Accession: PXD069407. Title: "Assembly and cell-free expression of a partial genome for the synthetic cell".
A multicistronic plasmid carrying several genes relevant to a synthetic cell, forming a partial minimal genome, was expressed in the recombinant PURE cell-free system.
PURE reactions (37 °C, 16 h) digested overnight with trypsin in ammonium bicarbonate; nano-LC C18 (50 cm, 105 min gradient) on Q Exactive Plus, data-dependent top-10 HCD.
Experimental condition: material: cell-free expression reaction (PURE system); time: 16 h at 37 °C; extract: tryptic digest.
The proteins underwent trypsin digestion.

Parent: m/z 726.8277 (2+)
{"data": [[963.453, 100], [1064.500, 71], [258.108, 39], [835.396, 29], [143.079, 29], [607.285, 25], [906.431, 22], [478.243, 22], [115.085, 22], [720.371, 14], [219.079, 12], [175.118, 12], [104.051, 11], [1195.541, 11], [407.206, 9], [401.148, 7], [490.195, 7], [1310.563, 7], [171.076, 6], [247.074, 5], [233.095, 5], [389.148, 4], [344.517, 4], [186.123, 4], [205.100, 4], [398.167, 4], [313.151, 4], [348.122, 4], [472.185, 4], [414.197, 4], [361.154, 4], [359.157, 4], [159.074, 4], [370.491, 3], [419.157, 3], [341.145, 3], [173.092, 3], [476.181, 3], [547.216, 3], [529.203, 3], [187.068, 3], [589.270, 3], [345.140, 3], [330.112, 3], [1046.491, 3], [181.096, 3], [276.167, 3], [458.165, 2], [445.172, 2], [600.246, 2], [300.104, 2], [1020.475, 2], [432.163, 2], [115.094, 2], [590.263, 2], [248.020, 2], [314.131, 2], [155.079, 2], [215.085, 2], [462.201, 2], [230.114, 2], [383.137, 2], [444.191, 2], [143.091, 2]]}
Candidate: AADMTGADIEAMTR
Est. probability: 0.99
Modifications: none
Formula: C57H97N17O23S2
Calculated monoisotopic mass: 1451.6385 Da
Mass error: +1.6 ppm
Intensity explained: 86%
Source protein: Large ribosomal subunit protein uL11 (rplK, P0A7J9)
Position in protein: 114-127
Peak annotations:
963.453 → y9
1064.500 → y10
258.108 → b3
835.396 → y7
143.079 → b2
607.285 → y5
906.431 → y8
478.243 → y4
115.085 → a2
720.371 → y6
219.079 → int(DM-CO)
175.118 → y1
104.051 → M immonium
1195.541 → y11
407.206 → y3
490.195 → b5
1310.563 → y12
247.074 → int(DM)
233.095 → int(MT)
389.148 → b4
205.100 → int(MT-CO)
348.122 → int(DMT)
472.185 → b5-H2O
361.154 → a4
159.074 → int(TG)
419.157 → int(ADMT)
547.216 → b6
529.203 → b6-H2O
589.270 → y5-H2O
345.140 → int(TGAD)
330.112 → int(DMT-H2O)
1046.491 → y10-H2O
276.167 → y2
600.246 → b7-H2O
590.263 → y5-NH3
215.085 → int(MT-H2O)
462.201 → a5
230.114 → a3